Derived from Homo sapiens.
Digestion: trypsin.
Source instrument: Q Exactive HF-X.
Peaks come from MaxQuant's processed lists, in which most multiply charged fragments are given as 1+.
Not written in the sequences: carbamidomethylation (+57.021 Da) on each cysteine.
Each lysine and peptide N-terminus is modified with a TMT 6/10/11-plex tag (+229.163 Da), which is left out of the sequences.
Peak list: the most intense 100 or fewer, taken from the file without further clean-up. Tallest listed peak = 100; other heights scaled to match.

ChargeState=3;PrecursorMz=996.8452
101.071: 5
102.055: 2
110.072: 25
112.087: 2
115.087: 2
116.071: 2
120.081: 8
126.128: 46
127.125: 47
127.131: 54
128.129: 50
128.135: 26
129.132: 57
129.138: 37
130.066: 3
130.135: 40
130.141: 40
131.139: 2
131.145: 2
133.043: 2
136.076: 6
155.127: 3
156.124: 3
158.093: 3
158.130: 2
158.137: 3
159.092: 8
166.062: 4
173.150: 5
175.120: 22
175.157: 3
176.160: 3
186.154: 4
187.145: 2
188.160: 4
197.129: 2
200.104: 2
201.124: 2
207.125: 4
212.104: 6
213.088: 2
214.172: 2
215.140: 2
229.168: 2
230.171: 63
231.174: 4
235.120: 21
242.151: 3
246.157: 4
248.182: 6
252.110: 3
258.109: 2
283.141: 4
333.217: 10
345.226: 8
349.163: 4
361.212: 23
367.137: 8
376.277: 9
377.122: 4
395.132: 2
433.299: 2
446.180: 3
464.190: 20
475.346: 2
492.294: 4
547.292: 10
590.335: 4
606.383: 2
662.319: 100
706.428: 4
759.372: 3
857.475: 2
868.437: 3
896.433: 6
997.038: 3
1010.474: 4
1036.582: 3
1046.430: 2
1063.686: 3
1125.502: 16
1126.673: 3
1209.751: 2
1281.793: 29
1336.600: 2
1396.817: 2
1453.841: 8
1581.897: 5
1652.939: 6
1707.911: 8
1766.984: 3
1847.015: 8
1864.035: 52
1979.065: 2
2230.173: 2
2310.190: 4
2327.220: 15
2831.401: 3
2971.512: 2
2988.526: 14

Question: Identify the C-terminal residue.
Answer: R (arginine).

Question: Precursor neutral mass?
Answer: 2987.514 Da, where the mass equals 3 times (m/z − 1.00728).

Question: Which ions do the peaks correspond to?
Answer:
175.120 → y(1)
246.157 → y(2)
345.226 → y(3)
492.294 → y(4)
706.428 → y(6)
1063.686 → y(7)
1281.793 → y(9)
1396.817 → y(10)
1453.841 → y(11)
1581.897 → y(12)
1652.939 → y(13)
1766.984 → y(14)
1864.035 → y(15)
1979.065 → y(16)
2230.173 → y(18)
2327.220 → y(19)
361.212 → b(1)
547.292 → b(2)
662.319 → b(3)
759.372 → b(4)
896.433 → b(5)
1010.474 → b(6)
1125.502 → b(7)
1336.600 → b(9)
158.093 → y(1)-NH3
1847.015 → y(15)-NH3
2310.190 → y(19)-NH3
333.217 → a(1)
868.437 → a(5)
2988.526 → precursor
187.145 → internal TL-CO
197.129 → internal TL-H2O
200.104 → internal AQ
207.125 → internal PH-CO
212.104 → internal PN
213.088 → internal DP
215.140 → internal TL
235.120 → internal PH
252.110 → internal HN
283.141 → internal PNA
349.163 → internal PHN
367.137 → internal HND
464.190 → internal DPHN
606.383 → internal FKT
101.071 → Imm-Q
110.072 → Imm-H
112.087 → Imm-R-NH3
120.081 → Imm-F
159.092 → Imm-W
230.171 → cleaved tag
126.128 → reporter ion
127.125 → reporter ion
127.131 → reporter ion
128.129 → reporter ion
128.135 → reporter ion
129.132 → reporter ion
129.138 → reporter ion
130.135 → reporter ion
130.141 → reporter ion
131.139 → reporter ion
131.145 → reporter ion
231.174 → cleaved tag 13C

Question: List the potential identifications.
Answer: MWDPHNDPNAQGDAFKTLFVAR (confidence 0.99)

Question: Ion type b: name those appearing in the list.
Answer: b1, b2, b3, b4, b5, b6, b7 and b9.

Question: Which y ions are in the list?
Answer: y1, y2, y3, y4, y6, y7, y9, y10, y11, y12, y13, y14, y15, y16, y18 and y19.